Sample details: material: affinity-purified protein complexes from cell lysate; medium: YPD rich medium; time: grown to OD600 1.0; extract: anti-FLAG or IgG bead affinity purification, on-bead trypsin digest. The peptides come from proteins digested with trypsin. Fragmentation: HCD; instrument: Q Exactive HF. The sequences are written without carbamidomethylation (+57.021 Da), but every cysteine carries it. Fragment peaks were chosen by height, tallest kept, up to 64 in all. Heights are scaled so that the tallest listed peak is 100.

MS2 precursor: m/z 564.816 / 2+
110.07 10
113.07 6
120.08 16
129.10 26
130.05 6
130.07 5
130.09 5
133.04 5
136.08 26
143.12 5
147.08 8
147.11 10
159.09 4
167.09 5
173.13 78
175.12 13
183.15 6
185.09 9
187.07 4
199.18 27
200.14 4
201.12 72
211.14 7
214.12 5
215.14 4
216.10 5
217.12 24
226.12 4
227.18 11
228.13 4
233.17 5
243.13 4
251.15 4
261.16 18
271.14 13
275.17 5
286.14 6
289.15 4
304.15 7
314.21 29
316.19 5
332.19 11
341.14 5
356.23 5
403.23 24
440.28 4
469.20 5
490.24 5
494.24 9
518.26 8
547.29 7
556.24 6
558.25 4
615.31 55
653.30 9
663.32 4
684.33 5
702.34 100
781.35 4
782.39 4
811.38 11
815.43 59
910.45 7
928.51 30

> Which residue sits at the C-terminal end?
K = lysine.

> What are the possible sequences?
* SIIISPDAGGAK: confident, 99%

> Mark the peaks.
129.10 is y1-18, 130.09 is y1-17, 147.11 is y1, 173.13 is a2, 185.09 is int(SP), 187.07 is int(DA), 199.18 is int(II-28), 200.14 is y2-18, 201.12 is b2, 227.18 is int(II), 275.17 is y3, 314.21 is b3, 332.19 is y4, 341.14 is int(PDAG), 403.23 is y5, 469.20 is int(PDAGGA), 518.26 is y6, 615.31 is y7, 684.33 is y8-18, 702.34 is y8, 815.43 is y9, 928.51 is y10

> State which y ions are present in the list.
y1, y3, y4, y5, y6, y7, y8, y9 and y10.